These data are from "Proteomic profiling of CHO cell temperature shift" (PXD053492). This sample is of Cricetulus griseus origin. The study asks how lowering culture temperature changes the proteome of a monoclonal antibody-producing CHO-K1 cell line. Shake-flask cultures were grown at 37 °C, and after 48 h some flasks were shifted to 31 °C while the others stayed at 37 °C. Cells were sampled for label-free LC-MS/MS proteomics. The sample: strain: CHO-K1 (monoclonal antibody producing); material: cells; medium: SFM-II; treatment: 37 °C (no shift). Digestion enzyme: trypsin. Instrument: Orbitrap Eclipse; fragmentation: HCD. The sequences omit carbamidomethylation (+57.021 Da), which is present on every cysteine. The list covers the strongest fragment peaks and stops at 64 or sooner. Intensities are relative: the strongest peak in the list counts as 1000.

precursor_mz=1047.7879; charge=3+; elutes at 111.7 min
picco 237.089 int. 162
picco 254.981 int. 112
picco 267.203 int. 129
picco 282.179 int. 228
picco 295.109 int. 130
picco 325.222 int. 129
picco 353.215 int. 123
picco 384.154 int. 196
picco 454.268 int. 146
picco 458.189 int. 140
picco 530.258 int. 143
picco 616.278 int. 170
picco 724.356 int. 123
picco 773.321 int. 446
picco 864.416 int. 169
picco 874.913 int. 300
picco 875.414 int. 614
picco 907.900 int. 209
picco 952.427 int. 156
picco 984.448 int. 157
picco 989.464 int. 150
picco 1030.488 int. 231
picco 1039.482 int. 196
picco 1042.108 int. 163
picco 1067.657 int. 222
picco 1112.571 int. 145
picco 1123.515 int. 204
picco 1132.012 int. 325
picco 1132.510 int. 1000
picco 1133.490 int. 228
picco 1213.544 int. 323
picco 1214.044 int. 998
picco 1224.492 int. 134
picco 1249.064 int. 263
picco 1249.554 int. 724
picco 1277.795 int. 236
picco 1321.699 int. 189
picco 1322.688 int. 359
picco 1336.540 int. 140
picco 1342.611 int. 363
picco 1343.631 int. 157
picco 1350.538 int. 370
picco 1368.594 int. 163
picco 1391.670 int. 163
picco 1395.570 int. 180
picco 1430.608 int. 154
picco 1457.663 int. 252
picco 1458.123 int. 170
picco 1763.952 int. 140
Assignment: no peptide assigned